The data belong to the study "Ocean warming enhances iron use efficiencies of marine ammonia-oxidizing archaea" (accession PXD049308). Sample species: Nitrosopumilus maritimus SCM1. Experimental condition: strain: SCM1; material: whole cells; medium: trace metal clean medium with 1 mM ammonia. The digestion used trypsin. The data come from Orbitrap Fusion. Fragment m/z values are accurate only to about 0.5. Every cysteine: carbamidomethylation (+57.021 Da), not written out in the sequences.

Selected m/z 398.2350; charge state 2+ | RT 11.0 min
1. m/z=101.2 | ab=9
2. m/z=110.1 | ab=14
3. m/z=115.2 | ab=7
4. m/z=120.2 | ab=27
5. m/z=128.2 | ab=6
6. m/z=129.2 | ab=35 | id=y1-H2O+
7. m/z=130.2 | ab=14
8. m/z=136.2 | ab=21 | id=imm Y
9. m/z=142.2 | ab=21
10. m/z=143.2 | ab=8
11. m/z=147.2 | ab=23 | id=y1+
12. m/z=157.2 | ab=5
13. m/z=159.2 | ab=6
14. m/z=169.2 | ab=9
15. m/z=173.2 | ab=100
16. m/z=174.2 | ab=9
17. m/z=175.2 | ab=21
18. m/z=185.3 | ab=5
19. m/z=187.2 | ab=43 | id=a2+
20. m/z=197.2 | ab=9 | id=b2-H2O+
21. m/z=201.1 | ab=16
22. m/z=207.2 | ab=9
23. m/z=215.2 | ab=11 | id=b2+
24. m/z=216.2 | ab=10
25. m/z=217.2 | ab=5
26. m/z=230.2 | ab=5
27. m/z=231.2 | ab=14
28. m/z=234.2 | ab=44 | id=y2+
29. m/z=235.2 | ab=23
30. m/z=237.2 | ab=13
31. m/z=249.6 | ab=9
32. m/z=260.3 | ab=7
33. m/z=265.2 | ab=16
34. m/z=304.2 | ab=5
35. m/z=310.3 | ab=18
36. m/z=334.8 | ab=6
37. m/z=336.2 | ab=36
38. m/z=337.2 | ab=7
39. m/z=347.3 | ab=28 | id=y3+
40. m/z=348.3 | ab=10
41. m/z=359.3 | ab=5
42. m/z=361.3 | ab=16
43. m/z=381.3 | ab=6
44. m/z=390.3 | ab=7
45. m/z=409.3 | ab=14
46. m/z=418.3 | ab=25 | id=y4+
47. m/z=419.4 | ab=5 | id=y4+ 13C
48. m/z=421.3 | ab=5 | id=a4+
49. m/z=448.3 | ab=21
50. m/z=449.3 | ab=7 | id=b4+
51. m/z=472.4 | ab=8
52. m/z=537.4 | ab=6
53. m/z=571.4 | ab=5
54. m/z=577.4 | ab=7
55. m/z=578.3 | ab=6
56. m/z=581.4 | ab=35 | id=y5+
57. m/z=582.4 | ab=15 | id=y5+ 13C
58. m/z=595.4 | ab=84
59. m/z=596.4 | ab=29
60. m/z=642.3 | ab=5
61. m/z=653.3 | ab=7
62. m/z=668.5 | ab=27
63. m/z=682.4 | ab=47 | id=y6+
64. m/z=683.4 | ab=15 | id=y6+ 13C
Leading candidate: ITYALSK (prob. 99%)
Modified residues: none | Monoisotopic mass: 794.4538 Da | Matched intensity: 34% | Bonds covered: 6 of 6 | Protein match: GDP-mannose 4,6-dehydratase (gmd, A9A1S9) | Observed mass: 794.455 Da | Order taken from the database: none